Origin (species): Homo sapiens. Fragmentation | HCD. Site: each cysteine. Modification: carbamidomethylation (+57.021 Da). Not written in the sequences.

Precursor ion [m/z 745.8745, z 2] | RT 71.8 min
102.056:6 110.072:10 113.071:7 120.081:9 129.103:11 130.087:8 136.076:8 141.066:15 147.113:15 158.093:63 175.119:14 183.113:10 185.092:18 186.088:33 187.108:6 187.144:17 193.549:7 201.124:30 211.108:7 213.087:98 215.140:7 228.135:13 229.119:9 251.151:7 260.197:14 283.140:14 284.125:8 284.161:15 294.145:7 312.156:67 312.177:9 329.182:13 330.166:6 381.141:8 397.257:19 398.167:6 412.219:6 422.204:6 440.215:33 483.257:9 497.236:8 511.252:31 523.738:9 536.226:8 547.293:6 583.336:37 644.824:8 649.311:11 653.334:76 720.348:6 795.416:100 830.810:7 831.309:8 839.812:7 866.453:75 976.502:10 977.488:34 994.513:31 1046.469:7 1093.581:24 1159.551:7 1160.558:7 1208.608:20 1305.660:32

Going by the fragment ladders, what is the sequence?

The 2+ precursor at m/z 745.8745 corresponds to a neutral mass of 1489.734 Da.

Take water plus a proton (19.018) as the start and read the y series from the C-terminus:
y1 147.113: +128.095 = K
y2 260.197: +113.084 = L/I
y3 397.257: +137.060 = H
y4 583.336: +186.079 = W
y6 795.416: +212.080 = a gap (could be D + P, in either order)
y7 866.453: +71.037 = A
y8 994.513: +128.060 = Q
y9 1093.581: +99.068 = V
y10 1208.608: +115.027 = D
y11 1305.660: +97.052 = P
What remains between the final y ion and the whole peptide (MH+)? 185.08 = a gap (could be A + N, or G + Q, in either order)

Take a proton (1.007) as the start and read the b series from the N-terminus:
b2 186.088: +185.081 = a gap (could be A + N, or G + Q, in either order)
b3 283.140: +97.052 = P
b4 398.167: +115.027 = D
b5 497.236: +99.069 = V

The steps fix (185.081 Da)PDVQA(212.080 Da)WHLK, where a mass stands for residues that they leave open. Read L as L or I.

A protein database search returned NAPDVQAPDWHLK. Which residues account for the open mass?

NA accounts for the 185.081 gap (calc. 185.080).
PD accounts for the 212.080 gap (calc. 212.080).
Its calculated mass is 1489.731 Da, and the precursor gives 1489.734.

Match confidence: near certain, 99%
Ions assigned: 110.072 (Imm-H) | 129.103 (y1-H2O) | 130.087 (y1-NH3) | 147.113 (y1) | 158.093 (a2) | 185.092 (internal-PD-CO) | 186.088 (b2) | 213.087 (internal-PD) | 228.135 (internal-VQ) | 251.151 (internal-HL) | 260.197 (y2) | 283.140 (b3) | 284.125 (internal-APD) | 312.156 (internal-PDV) | 381.141 (b4-NH3) | 397.257 (y3) | 398.167 (b4) | 440.215 (internal-PDVQ) | 497.236 (b5) | 511.252 (internal-PDVQA) | 536.226 (internal-PDWH) | 547.293 (y9++) | 583.336 (y4) | 644.824 (y11-NH3++) | 649.311 (internal-PDWHL) | 653.334 (y11++) | 795.416 (y6) | 866.453 (y7) | 976.502 (y8-H2O) | 977.488 (y8-NH3) | 994.513 (y8) | 1093.581 (y9) | 1208.608 (y10) | 1305.660 (y11)